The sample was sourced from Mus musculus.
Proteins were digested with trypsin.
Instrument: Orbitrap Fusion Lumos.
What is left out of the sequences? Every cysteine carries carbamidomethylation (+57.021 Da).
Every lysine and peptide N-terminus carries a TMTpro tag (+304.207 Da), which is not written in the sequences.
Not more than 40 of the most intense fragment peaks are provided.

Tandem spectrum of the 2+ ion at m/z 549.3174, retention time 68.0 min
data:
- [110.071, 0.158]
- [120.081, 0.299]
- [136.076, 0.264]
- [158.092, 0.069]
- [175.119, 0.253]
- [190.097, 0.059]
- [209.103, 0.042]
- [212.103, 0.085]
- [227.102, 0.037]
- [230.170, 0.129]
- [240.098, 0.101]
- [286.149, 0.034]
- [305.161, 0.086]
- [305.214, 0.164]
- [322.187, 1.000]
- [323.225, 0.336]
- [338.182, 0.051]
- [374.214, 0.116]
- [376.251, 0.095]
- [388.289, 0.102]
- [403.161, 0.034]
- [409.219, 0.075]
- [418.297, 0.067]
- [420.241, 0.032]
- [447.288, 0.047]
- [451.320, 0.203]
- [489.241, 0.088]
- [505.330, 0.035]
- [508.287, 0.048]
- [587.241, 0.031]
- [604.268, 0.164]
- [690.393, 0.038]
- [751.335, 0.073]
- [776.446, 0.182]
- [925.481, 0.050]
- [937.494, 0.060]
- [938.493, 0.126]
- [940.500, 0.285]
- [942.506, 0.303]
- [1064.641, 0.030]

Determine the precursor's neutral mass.
With 1.00728 as the proton mass, (m/z − 1.00728) × 2 = 1096.620 Da.

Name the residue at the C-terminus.
It is arginine (R).

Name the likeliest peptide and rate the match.
  AATLDFR [90%]

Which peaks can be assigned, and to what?
322.187 y(2), 120.081 imm F, 175.119 y(1), 776.446 b(5), 305.214 cleaved tag, 376.251 b(1), 305.161 y(2)-NH3, 158.092 y(1)-NH3, 447.288 b(2)